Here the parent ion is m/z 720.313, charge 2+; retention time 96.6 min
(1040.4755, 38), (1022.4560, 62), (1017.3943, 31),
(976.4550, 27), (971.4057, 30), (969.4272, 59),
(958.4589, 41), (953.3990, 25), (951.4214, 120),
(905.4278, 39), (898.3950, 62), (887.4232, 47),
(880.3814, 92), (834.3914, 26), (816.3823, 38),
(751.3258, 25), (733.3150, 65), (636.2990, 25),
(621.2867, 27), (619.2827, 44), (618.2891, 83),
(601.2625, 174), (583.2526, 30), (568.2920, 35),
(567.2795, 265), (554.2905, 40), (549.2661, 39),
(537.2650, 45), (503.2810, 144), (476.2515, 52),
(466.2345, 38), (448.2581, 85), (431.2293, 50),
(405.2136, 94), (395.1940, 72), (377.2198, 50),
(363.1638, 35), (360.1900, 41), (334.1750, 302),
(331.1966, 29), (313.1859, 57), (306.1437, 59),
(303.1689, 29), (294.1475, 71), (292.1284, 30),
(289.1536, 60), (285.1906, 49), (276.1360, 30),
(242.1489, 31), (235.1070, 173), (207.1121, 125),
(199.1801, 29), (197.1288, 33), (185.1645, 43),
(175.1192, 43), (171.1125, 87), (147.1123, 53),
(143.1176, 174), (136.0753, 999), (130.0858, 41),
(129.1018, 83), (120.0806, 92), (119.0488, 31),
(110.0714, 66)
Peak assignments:
- y1 +K, 147.1123
- b2 +GL, 171.1125
- b3 +Y, 334.1750
- b4 +A, 405.2136
- b5 +A, 476.2515
- y1-H2O, 129.1018
- y1-NH3, 130.0858
- y9-H2O, 1017.3943
- a2, 143.1176
- a4, 377.2198
- a5, 448.2581
- int YAA, 306.1437
- immonium F, 120.0806
- immonium Y, 136.0753
Best hit: GLYAAFDC[+47.9847]TATMK
Est. probability: 0.35
Lower-ranked matches: anything else, probability 0.65

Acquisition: The analysed material came from Mus musculus. Recorded for this sample: treatment: proximity labeling with Lamp1 bait. The digestion used trypsin. Recorded with HCD fragmentation (instrument: Q Exactive).